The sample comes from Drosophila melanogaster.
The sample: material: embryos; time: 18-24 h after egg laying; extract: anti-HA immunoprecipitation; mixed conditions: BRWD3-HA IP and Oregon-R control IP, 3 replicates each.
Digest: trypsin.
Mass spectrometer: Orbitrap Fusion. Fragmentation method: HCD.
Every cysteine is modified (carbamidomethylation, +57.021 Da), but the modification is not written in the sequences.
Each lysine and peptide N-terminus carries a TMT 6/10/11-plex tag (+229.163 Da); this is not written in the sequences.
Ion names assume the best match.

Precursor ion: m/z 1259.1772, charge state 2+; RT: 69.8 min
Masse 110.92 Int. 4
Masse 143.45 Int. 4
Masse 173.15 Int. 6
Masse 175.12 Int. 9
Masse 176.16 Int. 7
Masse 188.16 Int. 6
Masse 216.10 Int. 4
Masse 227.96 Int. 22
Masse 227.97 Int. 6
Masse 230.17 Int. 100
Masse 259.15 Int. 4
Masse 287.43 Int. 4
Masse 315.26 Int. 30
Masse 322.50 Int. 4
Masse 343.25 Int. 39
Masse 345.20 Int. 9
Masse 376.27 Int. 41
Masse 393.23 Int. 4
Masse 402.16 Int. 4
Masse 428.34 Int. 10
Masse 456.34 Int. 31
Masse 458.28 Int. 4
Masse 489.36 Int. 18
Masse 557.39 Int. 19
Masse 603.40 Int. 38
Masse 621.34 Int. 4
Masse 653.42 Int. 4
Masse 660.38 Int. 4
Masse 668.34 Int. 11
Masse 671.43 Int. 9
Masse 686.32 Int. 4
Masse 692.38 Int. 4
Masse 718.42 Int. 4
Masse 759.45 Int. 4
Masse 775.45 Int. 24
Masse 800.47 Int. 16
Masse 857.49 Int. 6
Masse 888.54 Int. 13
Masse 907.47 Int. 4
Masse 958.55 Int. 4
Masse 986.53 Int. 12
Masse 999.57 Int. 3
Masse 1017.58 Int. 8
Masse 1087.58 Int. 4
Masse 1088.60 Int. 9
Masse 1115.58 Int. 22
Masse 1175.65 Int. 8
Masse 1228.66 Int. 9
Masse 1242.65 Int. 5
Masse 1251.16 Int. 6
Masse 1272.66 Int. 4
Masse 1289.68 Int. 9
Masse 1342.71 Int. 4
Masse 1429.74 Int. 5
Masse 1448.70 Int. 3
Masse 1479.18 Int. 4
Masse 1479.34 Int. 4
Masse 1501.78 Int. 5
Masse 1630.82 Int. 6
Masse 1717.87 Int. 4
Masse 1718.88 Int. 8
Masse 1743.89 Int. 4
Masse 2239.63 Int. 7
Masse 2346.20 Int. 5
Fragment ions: 230.17 cleaved tag; 376.27 y1; 343.25 b1; 603.40 y3; 456.34 b2; 315.26 a1; 775.45 y5; 1115.58 b8; 557.39 b3; 489.36 y2; 800.47 b5; 888.54 y6; 986.53 b7; 428.34 a2; 1228.66 b9; 671.43 b4; 1289.68 y10; 1175.65 y9; 1718.88 y14 isotope; 1017.58 y7; 857.49 b6; 1429.74 b11; 958.55 a7; 653.42 b4-H2O; 1342.71 b10; 1272.66 y10-NH3; 1717.87 y14; 1087.58 a8; 718.42 y4; 402.16 internal TNEG; 216.10 internal TN; 999.57 y7-H2O
Best hit: IITNEGEEINSAEIGDNLK
How sure: 0.99
Mods: only the fixed ones; Chemical formula: C102[13C]8H183N25[15N]2O39; Calculated mass: 2516.3376 Da; Precursor error: +0.9 ppm; Intensity explained: 74%; Backbone bonds with an ion: 18 of 18; Order not shown by the fragments: none